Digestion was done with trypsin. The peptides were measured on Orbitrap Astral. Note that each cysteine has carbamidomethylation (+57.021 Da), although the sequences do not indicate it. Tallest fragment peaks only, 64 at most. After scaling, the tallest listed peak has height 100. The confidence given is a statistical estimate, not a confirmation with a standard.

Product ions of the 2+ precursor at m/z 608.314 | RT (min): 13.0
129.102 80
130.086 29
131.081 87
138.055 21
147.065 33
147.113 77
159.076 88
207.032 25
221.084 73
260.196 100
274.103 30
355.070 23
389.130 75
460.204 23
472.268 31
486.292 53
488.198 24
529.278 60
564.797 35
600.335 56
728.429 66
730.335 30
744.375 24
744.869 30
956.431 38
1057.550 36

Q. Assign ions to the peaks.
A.
147.113 y1 +K
260.196 y2 +L
486.292 y4 +PE
600.335 y5 +N
728.429 y6 +K
1057.550 y9 +DDV
529.278 y9++
564.797 y10++ +A
159.076 b2 +SA
274.103 b3 +D
389.130 b4 +D
488.198 b5 +V
730.335 b7 +KN
956.431 b9 +PE
129.102 y1-H2O
130.086 y1-NH3
131.081 a2
460.204 a5

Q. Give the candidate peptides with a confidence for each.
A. SADDVKNPELK
Match probability: 99%

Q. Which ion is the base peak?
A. m/z 260.196 is identified as y2, representing the last 2 residues (LK), charge 1+.

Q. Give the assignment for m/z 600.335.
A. m/z 600.335: y5, the last 5 residues (NPELK), charge 1+.